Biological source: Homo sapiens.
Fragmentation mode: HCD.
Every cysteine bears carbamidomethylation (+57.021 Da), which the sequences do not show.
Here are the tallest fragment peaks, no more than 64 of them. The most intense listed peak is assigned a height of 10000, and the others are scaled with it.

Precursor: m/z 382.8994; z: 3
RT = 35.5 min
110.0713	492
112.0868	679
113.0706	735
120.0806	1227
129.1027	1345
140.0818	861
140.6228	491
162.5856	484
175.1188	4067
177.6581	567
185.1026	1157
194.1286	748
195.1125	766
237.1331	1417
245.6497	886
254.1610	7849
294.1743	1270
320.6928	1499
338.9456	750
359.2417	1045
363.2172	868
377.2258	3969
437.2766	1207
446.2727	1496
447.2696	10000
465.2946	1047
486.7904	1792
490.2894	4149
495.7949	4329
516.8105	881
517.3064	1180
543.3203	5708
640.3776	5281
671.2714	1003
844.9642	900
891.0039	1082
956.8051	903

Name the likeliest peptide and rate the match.
#1 PRPRPPSLAR	confident, 99%

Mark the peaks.
112.0868 = immonium R-NH3, 175.1188 = y1, 195.1125 = int(PP), 237.1331 = b2-NH3, 245.6497 = b4-NH3^2, 254.1610 = b2, 294.1743 = b5-NH3^2, 320.6928 = y6^2, 359.2417 = y3, 377.2258 = parent-NH3^3, 446.2727 = y4, 447.2696 = y8^2, 486.7904 = b9^2, 490.2894 = b4-NH3, 516.8105 = y9-NH3^2, 543.3203 = y5, 640.3776 = y6

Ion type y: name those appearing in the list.
y1, y3, y4, y5, y6 and y8.

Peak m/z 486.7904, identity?
Peak at m/z 486.7904, assigned b9^2: the first 9 residues (PRPRPPSLA), charge 2+.

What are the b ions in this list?
b2 and b9.